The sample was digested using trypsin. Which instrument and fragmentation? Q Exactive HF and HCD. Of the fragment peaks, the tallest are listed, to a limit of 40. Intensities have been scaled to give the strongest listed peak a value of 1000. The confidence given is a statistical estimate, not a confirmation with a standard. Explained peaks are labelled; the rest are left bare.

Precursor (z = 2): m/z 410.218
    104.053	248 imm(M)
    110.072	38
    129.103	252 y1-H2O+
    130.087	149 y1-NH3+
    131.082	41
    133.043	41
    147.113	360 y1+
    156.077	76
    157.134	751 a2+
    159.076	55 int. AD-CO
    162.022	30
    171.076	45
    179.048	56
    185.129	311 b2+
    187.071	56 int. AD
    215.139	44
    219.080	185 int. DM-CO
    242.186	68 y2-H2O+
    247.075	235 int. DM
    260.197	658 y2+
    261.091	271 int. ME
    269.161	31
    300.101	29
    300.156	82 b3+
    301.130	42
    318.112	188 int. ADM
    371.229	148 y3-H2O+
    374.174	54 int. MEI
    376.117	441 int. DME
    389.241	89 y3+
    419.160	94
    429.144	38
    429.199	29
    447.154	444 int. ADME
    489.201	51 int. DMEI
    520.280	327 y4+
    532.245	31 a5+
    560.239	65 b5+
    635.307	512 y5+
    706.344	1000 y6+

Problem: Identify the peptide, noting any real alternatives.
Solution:
1. IADMEIK (very strong)

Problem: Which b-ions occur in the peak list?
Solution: b2, b3 and b5.

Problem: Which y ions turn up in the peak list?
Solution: y1, y2, y3, y4, y5 and y6.

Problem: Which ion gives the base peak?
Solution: The peak at m/z 706.344 is assigned to y6+, which represents the last 6 residues (ADMEIK), charge 1+.

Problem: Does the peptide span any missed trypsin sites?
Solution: The peptide contains none.